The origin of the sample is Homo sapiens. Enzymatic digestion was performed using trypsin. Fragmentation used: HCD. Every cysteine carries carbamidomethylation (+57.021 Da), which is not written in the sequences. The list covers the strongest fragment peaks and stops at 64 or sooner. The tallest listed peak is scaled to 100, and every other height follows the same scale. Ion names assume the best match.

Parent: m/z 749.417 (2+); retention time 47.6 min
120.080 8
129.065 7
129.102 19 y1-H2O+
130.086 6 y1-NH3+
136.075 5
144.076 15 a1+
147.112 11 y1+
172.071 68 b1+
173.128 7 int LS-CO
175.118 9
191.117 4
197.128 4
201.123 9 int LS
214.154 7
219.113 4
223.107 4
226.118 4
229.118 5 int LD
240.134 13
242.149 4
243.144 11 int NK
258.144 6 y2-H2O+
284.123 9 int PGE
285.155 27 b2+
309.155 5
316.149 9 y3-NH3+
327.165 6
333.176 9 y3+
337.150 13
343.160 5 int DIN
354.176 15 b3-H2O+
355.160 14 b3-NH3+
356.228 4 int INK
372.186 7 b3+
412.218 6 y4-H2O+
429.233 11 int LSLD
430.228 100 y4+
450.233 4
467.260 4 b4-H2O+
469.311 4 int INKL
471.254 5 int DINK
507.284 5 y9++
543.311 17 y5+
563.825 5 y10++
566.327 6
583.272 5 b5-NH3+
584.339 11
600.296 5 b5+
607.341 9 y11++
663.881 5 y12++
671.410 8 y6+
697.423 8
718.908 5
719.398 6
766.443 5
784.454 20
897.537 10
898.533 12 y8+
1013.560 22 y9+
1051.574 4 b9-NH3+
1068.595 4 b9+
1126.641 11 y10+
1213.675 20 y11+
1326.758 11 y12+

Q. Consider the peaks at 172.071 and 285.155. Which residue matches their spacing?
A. They sit 113.084 apart, and that matches leucine or isoleucine (L/I) (residue mass 113.084).

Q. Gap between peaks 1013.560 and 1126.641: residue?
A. The observed gap, 113.081, agrees with the residue mass of leucine or isoleucine (L/I), 113.084.

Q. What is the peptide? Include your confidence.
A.
#1 (carb)-QLSLDINKLPGEK, very strong

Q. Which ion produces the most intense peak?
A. The signal at m/z 430.228 is annotated y4+: the last 4 residues (PGEK), charge 1+.